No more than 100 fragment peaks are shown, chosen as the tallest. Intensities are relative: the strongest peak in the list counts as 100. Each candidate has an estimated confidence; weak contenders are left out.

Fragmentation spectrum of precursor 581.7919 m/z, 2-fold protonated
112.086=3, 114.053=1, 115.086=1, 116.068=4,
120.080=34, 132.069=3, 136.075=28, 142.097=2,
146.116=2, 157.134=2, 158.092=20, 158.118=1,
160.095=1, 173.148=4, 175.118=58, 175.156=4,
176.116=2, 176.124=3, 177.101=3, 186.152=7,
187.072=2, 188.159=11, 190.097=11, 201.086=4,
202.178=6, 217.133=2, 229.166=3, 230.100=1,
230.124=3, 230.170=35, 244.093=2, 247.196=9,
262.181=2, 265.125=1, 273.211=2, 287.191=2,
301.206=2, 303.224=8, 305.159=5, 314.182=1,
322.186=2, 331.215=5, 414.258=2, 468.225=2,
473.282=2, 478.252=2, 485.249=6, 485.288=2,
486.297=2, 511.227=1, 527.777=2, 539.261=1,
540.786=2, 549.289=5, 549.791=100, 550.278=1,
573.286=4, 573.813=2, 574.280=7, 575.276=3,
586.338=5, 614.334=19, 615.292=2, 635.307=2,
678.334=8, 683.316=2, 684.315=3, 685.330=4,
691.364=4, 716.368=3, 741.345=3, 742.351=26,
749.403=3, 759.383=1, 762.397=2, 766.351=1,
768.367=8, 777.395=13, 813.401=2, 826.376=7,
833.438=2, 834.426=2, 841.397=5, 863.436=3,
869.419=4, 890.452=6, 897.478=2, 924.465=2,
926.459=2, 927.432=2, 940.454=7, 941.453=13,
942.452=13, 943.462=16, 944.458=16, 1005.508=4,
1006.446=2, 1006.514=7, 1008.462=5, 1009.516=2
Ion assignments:
immonium R-NH3: 112.09
immonium F: 120.08
immonium Y: 136.08
y1-NH3: 158.09
y1: 175.12
whole tag: 230.17
a1: 303.22
y2-NH3: 305.16
y2: 322.19
b1: 331.22
y3-NH3: 468.23
b2: 478.25
y3: 485.25
b3-CH4SO: 485.29
b3: 549.29
p-CH4SO²⁺: 549.79
p-NH3²⁺: 573.29
b4-CH4SO: 614.33
b4: 678.33
y5: 685.33
y6-CH4SO: 768.37
b5-CH4SO: 777.40
a5: 813.40
b5: 841.40
b6-CH4SO: 924.47
What it could be:
* (+229.16)-TM(+15.99)AEYFR [99%]
Formula: C49[13C]4H80N11[15N]O15S; Calculated mass: 1161.5691 Da; Intensity explained: 56%; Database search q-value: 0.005; Protein match: ATP synthase subunit beta, chloroplastic (atpB, A0A0S2IDH6); Position in protein: 245-251; Neutral mass: 1161.569 Da; Specificity: one end was not made by the enzyme; Residues whose order the peaks leave open: none

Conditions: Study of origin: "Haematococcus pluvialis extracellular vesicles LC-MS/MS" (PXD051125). Sample conditions: organism: Haematococcus pluvialis; material: extracellular vesicles from culture medium; treatment: high light (350 µmol/m2/s) and sodium acetate (45 mM) stress; extract: exosome protein extraction kit, tryptic peptides; method: TMT labelling, HPLC fractionation, LC-MS/MS. Protease for the digest: trypsin.